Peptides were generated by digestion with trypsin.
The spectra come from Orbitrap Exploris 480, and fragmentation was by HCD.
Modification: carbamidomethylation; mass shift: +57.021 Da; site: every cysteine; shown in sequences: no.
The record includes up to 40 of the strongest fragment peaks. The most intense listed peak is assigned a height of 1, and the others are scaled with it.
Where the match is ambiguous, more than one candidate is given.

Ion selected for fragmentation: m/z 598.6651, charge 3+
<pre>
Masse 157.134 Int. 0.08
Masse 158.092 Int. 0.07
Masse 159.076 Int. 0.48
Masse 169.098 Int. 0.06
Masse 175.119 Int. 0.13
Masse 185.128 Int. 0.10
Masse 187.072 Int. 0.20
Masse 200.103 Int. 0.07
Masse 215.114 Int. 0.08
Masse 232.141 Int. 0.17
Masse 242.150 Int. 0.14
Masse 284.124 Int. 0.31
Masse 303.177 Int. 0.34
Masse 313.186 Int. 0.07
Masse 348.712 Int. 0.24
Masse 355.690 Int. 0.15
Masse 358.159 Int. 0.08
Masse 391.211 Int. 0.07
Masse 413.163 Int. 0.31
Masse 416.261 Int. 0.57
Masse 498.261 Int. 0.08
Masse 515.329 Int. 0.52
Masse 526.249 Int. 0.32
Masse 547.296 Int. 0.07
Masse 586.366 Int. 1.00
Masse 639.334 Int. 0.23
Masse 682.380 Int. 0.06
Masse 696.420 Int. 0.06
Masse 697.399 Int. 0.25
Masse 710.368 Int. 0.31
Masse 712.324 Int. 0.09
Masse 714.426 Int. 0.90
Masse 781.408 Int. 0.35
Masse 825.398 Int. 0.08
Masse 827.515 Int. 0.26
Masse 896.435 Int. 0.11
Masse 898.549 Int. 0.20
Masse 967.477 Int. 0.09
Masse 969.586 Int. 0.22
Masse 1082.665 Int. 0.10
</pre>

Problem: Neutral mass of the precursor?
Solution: That works out to 1792.973 Da: (m/z − 1.00728) × 3.

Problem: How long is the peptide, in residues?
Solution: Residue count: 18.

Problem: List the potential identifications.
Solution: DAPADELLAAIQAVLAGR (0.99)

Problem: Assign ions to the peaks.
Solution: 157.134 (int LA-CO) | 158.092 (y1-NH3) | 159.076 (a2) | 169.098 (int AP) | 175.119 (y1) | 185.128 (int LA) | 187.072 (b2) | 200.103 (int QA) | 215.114 (y2-NH3) | 232.141 (y2) | 242.150 (int IQ) | 284.124 (b3) | 303.177 (y3) | 313.186 (int AIQ) | 358.159 (int DEL) | 413.163 (int PADE) | 416.261 (y4) | 515.329 (y5) | 526.249 (int PADEL) | 586.366 (y6) | 639.334 (int PADELL) | 697.399 (y7-NH3) | 714.426 (y7) | 825.398 (b8) | 827.515 (y8) | 896.435 (b9) | 898.549 (y9) | 967.477 (b10) | 969.586 (y10) | 1082.665 (y11)

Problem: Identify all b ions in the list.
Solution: b2, b3, b8, b9 and b10.

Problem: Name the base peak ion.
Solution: The signal at m/z 586.366 corresponds to y6, namely the last 6 residues (AVLAGR), charge 1+.

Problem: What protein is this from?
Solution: Two component transcriptional regulator, LuxR family (Rmet_3576, Q1LHC8), residues 124 to 141.

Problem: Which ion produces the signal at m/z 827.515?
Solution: Peak m/z 827.515 -> y8: the last 8 residues (IQAVLAGR), charge 1+.